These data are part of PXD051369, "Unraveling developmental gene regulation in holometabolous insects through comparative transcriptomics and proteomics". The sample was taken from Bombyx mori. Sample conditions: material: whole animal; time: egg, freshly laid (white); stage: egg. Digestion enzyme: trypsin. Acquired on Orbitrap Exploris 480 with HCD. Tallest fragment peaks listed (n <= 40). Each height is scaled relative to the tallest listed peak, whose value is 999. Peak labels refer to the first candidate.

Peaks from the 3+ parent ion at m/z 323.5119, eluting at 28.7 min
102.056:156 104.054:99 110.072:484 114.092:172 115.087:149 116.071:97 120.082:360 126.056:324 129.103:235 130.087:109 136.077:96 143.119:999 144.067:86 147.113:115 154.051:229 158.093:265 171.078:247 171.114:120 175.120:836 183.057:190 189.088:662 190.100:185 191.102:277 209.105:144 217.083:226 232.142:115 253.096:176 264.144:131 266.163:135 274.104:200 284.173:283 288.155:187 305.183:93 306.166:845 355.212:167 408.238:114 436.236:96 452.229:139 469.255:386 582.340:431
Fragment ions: 147.11: y1 +K, 284.17: y2 +H, 355.21: y3 +A, 469.26: y4 +N, 582.34: y5 +I, 217.08: b2 +SE, 274.10: b3 +G, 129.10: y1-H2O, 130.09: y1-NH3, 266.16: y2-H2O, 452.23: y4-NH3, 189.09: a2, 102.06: imm. E, 110.07: imm. H
Best candidate: SEGIINAHK
How sure: very strong
Elemental formula: C41H69N13O14; Intensity explained: 36%; Backbone bonds with an ion: 7 of 8; Protein match: Ubiquitin carboxyl-terminal hydrolase (101746072, E5EVW1); Protein's organism: Bombyx mori; Residues whose order the peaks leave open: S1-E2